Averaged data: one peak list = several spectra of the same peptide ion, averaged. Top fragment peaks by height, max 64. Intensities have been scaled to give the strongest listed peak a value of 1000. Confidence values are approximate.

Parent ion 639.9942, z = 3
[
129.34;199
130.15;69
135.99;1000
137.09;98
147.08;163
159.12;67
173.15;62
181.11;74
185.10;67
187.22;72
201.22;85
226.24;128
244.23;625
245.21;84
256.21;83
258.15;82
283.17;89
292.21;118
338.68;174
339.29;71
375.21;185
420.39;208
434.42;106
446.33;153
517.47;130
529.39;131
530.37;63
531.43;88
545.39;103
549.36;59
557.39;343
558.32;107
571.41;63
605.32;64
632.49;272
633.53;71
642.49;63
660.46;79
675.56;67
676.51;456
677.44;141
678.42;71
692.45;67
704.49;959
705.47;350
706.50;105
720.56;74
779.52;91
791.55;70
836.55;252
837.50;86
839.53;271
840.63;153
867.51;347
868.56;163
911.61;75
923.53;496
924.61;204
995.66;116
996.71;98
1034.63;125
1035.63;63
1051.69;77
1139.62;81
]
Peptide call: VRGPFFYQSGFSVAMPK - 99%
Modifications: none; Formula: C91H132N22O22S; Explained intensity: 66%; Bond coverage: 13 of 16; Order not shown by the fragments: V1-R2, G3-F5
Peaks accounted for:
y1: 147.08
y2: 244.23
y3: 375.21
y4: 446.33
y5: 545.39
y6: 632.49
y7: 779.52
y8: 836.55
y9: 923.53
y10: 1051.69
b2: 256.21
b5: 557.39
b6: 704.49
b7: 867.51
b7++: 434.42
b8: 995.66
b10: 1139.62
y2-H2O: 226.24
y10-H2O++: 517.47
a5: 529.39
a7: 839.53
immonium Y: 135.99
b5 M+1: 558.32
y6 M+1: 633.53
b6 M+1: 705.47
y8 M+1: 837.50
b7 M+1: 868.56
y9 M+1: 924.61

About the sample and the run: The sample is from Zea mays. Precursor fragmentation: HCD. The fragment scans are low resolution (about ±0.5 m/z).